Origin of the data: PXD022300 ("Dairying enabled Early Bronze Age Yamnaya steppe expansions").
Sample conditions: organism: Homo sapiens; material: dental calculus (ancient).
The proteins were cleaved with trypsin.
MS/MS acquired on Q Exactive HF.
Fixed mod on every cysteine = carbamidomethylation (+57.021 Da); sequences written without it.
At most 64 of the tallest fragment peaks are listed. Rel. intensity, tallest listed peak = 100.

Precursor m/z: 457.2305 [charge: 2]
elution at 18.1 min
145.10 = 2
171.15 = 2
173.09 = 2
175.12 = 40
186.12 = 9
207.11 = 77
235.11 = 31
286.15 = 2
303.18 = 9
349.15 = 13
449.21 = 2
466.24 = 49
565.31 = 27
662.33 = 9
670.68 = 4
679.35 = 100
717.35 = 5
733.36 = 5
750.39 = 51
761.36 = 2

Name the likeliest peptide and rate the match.
YANVYQR [confident, 99%]

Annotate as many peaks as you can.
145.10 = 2 ?
171.15 = 2 ?
173.09 = 2 ?
175.12 = 40 y1
186.12 = 9 ?
207.11 = 77 a2
235.11 = 31 b2
286.15 = 2 y2-NH3
303.18 = 9 y2
349.15 = 13 b3
449.21 = 2 y3-NH3
466.24 = 49 y3
565.31 = 27 y4
662.33 = 9 y5-NH3
670.68 = 4 ?
679.35 = 100 y5
717.35 = 5 ?
733.36 = 5 y6-NH3
750.39 = 51 y6
761.36 = 2 ?